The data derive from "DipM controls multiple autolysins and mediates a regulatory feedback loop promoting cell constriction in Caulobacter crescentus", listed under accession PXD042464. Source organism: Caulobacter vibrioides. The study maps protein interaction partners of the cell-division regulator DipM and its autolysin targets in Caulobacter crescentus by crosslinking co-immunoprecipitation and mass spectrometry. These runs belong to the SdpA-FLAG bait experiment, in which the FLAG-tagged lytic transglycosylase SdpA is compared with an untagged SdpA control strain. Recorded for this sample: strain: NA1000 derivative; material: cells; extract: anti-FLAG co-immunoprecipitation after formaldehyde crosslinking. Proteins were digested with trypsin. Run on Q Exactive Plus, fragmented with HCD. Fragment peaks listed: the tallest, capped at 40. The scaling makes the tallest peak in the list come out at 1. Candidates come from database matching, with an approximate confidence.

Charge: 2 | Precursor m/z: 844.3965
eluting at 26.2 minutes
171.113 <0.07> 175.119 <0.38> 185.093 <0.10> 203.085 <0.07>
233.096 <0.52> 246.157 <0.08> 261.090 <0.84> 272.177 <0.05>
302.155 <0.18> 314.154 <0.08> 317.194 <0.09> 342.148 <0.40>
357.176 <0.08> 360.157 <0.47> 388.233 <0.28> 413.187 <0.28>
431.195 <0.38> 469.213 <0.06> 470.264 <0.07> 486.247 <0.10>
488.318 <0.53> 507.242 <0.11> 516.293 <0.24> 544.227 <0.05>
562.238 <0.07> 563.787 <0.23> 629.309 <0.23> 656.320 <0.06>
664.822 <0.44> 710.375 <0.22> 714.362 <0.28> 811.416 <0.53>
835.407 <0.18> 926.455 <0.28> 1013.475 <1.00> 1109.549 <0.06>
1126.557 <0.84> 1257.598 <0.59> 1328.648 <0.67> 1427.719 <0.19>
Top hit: EMVAMLSDTH[Carbamidomethyl]QAAAR
Certainty: fairly confident, 90%
Formula: C68H114N22O24S2 | Mass error: -2.0 ppm | Bonds covered: 13 of 14 | Species: Caulobacter vibrioides | Measured neutral mass: 1686.778 Da | Residues the ladder does not order: E1-M2
Peak identities:
171.11 internal VA
175.12 y1
203.09 internal AM
233.10 a2
246.16 y2
261.09 b2
302.16 internal MVA
317.19 y3
342.15 b3-H2O
360.16 b3
388.23 y4
413.19 b4-H2O
431.20 b4
507.24 y9^2
516.29 y5
544.23 b5-H2O
562.24 b5
563.79 y10^2
629.31 y11^2
656.32 y12-NH3^2
664.82 y12^2
710.38 y6
714.36 y13^2
811.42 y7
835.41 precursor-H2O^2
926.46 y8
1013.48 y9
1109.55 y10-NH3
1126.56 y10
1257.60 y11
1328.65 y12
1427.72 y13